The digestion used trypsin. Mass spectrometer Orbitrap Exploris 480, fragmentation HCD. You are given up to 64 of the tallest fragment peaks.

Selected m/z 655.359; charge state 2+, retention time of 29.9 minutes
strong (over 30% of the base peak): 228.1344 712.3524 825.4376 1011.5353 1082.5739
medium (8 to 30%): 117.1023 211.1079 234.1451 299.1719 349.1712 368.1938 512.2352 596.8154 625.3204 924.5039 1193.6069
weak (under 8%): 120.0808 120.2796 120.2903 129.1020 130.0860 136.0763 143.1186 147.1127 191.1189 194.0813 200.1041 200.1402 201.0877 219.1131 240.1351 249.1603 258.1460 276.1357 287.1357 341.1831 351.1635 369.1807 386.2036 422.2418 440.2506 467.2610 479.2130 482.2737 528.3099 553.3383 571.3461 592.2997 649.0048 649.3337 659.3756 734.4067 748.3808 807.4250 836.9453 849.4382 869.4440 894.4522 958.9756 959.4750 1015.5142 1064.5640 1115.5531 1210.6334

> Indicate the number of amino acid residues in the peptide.
Residues: 12.

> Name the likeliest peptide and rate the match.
{"VQASVLSLYDSK": "90%"}

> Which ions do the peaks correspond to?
[(129.1020, "y1-H2O"), (130.0860, "y1-NH3"), (136.0763, "immonium Y"), (147.1127, "y1"), (200.1041, "int QA"), (200.1402, "a2"), (211.1079, "b2-NH3"), (228.1344, "b2"), (234.1451, "y2"), (240.1351, "int ASV-H2O"), (258.1460, "int ASV"), (287.1357, "int QAS"), (299.1719, "b3"), (349.1712, "y3"), (368.1938, "b4-H2O"), (369.1807, "b4-NH3"), (386.2036, "b4"), (467.2610, "b5-H2O"), (479.2130, "int SLYD"), (512.2352, "y4"), (596.8154, "y11-H2O++"), (625.3204, "y5"), (712.3524, "y6"), (807.4250, "y7-H2O"), (825.4376, "y7"), (924.5039, "y8"), (1011.5353, "y9"), (1064.5640, "y10-H2O"), (1082.5739, "y10"), (1193.6069, "y11-NH3"), (1210.6334, "y11")]

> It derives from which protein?
4Fe-4S ferredoxin iron-sulfur binding domain-containing protein (Celly_1857, F0RCI3, Cellulophaga lytica), residues 137 to 148.

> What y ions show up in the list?
y1, y2, y3, y4, y5, y6, y7, y8, y9, y10 and y11.

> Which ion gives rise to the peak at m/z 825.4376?
The peak at m/z 825.4376 is the ion y7, which here means the last 7 residues (LSLYDSK), charge 1+.

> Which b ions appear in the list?
b2, b3 and b4.